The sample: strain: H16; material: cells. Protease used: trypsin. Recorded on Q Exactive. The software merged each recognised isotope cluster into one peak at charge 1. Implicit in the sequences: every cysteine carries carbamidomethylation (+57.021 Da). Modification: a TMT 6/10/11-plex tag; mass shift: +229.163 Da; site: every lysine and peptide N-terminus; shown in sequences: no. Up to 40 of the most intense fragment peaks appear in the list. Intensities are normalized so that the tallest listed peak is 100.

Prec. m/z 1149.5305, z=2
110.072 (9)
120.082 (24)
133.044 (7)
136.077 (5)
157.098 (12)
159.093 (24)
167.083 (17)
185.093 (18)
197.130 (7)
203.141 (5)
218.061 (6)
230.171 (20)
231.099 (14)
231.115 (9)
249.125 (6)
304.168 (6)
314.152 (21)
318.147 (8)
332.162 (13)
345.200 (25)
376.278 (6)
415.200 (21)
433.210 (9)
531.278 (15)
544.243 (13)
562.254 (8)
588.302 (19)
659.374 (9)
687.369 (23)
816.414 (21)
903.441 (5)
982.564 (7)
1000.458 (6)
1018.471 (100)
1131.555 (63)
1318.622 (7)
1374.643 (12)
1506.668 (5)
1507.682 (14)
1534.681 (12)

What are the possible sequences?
{"DWGVESDLWGCPSFTELA": "99%"}

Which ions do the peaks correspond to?
120.082 (imm. F), 133.044 (imm. C(cam)), 157.098 (GV internal), 159.093 (imm. W), 167.083 (PS-H2O internal), 185.093 (PS internal), 203.141 (y2), 218.061 (GC internal), 230.171 (tag ion), 231.099 (TE internal), 231.115 (FT-H2O internal), 249.125 (FT internal), 314.152 (PSF-H2O internal), 332.162 (PSF internal), 345.200 (b1), 415.200 (DLW internal), 433.210 (PSFT internal), 531.278 (b2), 562.254 (PSFTE internal), 588.302 (b3), 659.374 (a4), 687.369 (b4), 816.414 (b5), 903.441 (b6), 1000.458 (b7-H2O), 1018.471 (b7), 1131.555 (b8), 1374.643 (b10), 1534.681 (b11)

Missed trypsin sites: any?
Zero.